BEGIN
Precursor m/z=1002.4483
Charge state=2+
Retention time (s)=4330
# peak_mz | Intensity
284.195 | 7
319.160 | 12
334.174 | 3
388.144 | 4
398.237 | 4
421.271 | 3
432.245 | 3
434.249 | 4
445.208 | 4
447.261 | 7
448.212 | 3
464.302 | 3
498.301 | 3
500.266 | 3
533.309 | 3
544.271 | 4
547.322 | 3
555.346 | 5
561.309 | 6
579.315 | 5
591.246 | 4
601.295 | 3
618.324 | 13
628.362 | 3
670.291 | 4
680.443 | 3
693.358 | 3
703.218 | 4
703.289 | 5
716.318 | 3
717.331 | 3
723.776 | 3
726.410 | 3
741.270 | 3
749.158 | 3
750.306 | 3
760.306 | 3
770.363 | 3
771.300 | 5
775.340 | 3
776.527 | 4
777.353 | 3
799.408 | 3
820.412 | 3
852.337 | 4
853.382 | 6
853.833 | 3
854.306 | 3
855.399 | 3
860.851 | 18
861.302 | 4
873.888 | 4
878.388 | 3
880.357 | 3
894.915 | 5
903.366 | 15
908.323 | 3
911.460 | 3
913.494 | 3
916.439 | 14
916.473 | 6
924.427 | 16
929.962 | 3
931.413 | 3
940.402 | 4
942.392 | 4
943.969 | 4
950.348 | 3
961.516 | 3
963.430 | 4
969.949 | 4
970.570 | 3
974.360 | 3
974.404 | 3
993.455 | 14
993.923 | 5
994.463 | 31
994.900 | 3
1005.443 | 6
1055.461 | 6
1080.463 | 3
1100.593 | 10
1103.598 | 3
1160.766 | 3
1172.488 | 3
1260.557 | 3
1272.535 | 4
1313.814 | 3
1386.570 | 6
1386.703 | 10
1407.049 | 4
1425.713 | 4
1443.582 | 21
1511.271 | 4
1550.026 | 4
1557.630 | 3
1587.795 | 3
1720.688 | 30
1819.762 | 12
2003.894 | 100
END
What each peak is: 319.160 [y3] | 432.245 [y4] | 579.315 [y5] | 693.358 [y6] | 853.382 [y7] | 924.427 [y8] | 1055.461 [y9] | 1386.570 [y12] | 1443.582 [y13] | 1557.630 [y14] | 1720.688 [y15] | 860.851 [y15(2+)] | 1819.762 [y16] | 284.195 [b3] | 447.261 [b4] | 561.309 [b5] | 618.324 [b6] | 1080.463 [b10] | 852.337 [y15-NH3(2+)] | 544.271 [b5-NH3] | 601.295 [b6-NH3] | 716.318 [b7-NH3] | 931.413 [b9-H2O] | 533.309 [a5] | 993.455 [parent-H2O(2+)] | 993.923 [parent-NH3(2+)] | 2003.894 [parent] | 388.144 [int. NGDT]
Shortlist:
1. ALVYNGDTDMAC[+57.0215]NFLGDK (99%)
Chemical formula: C85H130N22O30S2
Monoisotopic mass: 2002.8765 Da
Cleavages seen: 12 of 17
Measured neutral mass: 2002.882 Da
Residues the ladder does not order: A1-L2, D7-D9, G16-K18

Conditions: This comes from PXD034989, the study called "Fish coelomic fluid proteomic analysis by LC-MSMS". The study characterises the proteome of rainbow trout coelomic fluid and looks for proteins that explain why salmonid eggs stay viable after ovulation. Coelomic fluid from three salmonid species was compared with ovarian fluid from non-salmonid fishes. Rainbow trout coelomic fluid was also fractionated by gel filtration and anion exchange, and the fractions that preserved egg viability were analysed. Protease used: trypsin. Measurements were performed with timsTOF Pro as the instrument.